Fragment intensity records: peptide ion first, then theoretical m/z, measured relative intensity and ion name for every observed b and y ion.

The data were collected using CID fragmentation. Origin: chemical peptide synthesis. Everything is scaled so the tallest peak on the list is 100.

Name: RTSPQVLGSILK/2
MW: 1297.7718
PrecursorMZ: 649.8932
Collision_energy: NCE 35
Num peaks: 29
258.16 5 b2
260.20 23 y2
335.19 9 b6^2
345.19 4 b3
373.28 7 y3
391.73 17 b7^2
420.24 15 b8^2
442.24 4 b4
460.31 7 y4
463.76 14 b9^2
477.80 2 y9^2
517.33 25 y5
520.30 10 b10^2
521.32 2 y10^2
570.30 14 b5
571.84 4 y11^2
576.84 6 b11^2
630.42 24 y6
669.37 37 b6
729.49 5 y7
782.45 43 b7
839.47 15 b8
857.55 2 y8
926.51 33 b9
954.60 6 y9
1039.59 100 b10
1041.63 4 y10
1142.68 4 y11
1152.67 66 b11

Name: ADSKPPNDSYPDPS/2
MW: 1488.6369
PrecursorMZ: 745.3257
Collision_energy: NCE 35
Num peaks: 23
318.13 2 y3
402.20 8 b4
415.18 43 y4
499.25 2 b5
578.25 14 y5
586.76 1 b11^2
608.78 4 y11^2
644.28 6 b12^2
652.29 17 y12^2
665.28 4 y6
692.80 11 b13^2
709.81 3 y13^2
710.35 4 b7
780.30 2 y7
825.37 8 b8
894.35 2 y8
912.41 11 b9
991.40 2 y9
1075.47 100 b10
1088.45 85 y10
1172.52 2 b11
1216.55 2 y11
1287.55 68 b12

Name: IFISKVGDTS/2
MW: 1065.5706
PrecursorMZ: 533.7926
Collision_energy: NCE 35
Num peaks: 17
207.10 1 y2
261.16 48 b2
374.24 10 b3
403.72 4 y8^2
430.75 2 b8^2
461.28 5 b4
477.25 3 y9^2
478.21 8 y5
481.27 6 b9^2
589.37 4 b5
606.31 7 y6
688.44 4 b6
693.34 37 y7
745.46 3 b7
806.43 100 y8
860.49 2 b8
953.49 5 y9

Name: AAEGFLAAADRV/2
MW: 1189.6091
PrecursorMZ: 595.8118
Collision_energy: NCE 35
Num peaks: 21
272.12 3 b3
274.19 6 y2
329.15 2 b4
389.21 14 y3
460.25 29 y4
476.21 13 b5
524.77 13 y10^2
531.29 46 y5
537.27 100 b11^2
560.29 4 y11^2
589.30 3 b6
602.33 33 y6
660.34 25 b7
715.41 28 y7
731.37 18 b8
802.41 15 b9
862.48 6 y8
917.44 5 b10
919.50 13 y9
1048.54 3 y10
1073.54 3 b11

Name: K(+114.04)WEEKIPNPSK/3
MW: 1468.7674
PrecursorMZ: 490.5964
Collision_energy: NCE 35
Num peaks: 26
147.11 1 y1
215.12 2 b2^2
234.14 2 y2
271.65 21 y5^2
328.19 10 y6^2
331.20 11 y3
344.16 2 b4^2
392.24 5 y7^2
408.21 7 b5^2
429.22 8 b2
445.24 5 y4
456.76 17 y8^2
464.75 40 b6^2
513.27 3 b7^2
521.28 9 y9^2
542.29 100 y5
558.27 14 b3
570.30 6 b8^2
614.32 12 y10^2
618.82 2 b9^2
655.38 8 y6
662.34 9 b10^2
687.31 7 b4
783.47 2 y7
815.40 16 b5
928.49 4 b6